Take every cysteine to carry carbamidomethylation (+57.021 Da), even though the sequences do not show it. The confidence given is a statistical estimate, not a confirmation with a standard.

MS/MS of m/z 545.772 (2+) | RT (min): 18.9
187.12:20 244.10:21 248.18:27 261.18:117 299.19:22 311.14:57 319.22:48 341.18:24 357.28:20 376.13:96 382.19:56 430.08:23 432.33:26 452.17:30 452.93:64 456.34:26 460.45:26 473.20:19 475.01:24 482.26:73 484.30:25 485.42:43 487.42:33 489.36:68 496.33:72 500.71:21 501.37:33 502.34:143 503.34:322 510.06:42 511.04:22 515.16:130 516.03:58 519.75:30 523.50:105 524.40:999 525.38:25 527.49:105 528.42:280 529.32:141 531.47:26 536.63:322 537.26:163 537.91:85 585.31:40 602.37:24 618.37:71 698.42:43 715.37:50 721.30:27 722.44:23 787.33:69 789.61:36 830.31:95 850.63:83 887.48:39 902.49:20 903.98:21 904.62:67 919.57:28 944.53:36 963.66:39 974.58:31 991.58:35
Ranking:
1) VSDK[+43.0058]EIDNK, 0.90
Molecular formula: C44H75N13O19
Share of listed intensity explained: 23%
Backbone bonds with an ion: 7 of 8
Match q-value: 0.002
From protein: Foldase protein PrsA (prsA, P24327)
Species: Bacillus subtilis
Observed mass: 1089.529 Da
Residues whose order the peaks leave open: D3-K4
Assigned peaks:
b2: 187.12
y2-NH3: 244.10
y2: 261.18
y3: 376.13
b4-NH3: 456.34
b4: 473.20
y4: 489.36
prec-H2O^2: 536.63
b5-NH3: 585.31
b5: 602.37
y5: 618.37
b6-NH3: 698.42
b6: 715.37
b7: 830.31
y7-NH3: 887.48
b8: 944.53
y8-NH3: 974.58
y8: 991.58

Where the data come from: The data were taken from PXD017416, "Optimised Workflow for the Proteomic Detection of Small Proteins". The sample derives from Bacillus subtilis subsp. subtilis str. 168. Recorded for this sample: strain: 168 trp+; material: cells; extract: Lys-C digest; method: LTQ Orbitrap Elite, CID. MS/MS fragmentation: CID. Fragment m/z values are accurate only to about 0.5.